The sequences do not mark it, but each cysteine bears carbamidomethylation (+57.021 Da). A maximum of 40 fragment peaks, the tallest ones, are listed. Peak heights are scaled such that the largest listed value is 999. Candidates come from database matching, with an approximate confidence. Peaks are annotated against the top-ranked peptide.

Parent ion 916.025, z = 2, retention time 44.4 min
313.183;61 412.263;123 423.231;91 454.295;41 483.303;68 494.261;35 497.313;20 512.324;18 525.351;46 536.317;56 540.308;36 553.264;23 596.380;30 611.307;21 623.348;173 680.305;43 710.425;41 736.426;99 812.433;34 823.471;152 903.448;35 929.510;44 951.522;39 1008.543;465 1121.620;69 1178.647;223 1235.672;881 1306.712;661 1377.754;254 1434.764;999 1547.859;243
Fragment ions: 423.23 [y3], 536.32 [y4], 623.35 [y5], 736.43 [y6], 823.47 [y7], 951.52 [y8], 1008.54 [y9], 1121.62 [y10], 1178.65 [y11], 1235.67 [y12], 1306.71 [y13], 1377.75 [y14], 1434.76 [y15], 1547.86 [y16], 454.30 [b5], 525.35 [b6], 596.38 [b7], 710.43 [b9]
Rank 1: VAILGAAGGIGQSLSLLM[Dioxidation]K
Conf.: 85%
Next best: something unlisted - 15%
Mods: dioxidation on M18 | Calculated monoisotopic mass: 1830.0285 Da | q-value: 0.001 | Residues whose order the peaks leave open: V1-I3, L17-K19

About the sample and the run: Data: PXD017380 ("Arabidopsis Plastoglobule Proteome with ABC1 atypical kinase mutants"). Taxon: Arabidopsis thaliana. Thylakoids pelleted from leaf homogenate; plastoglobules released by sonication and floated on sucrose, lyophilized; SDS-PAGE, lanes cut into 7 or 9 slices, in-gel trypsin digestion; label-free nano-LC-MS/MS on Q Exactive. Experimental condition: strain: Col-0; time: 2.5 weeks growth; medium: soil, 16 hour photoperiod. Digestion of the proteins employed trypsin. The experiment used Q Exactive as its mass spectrometer.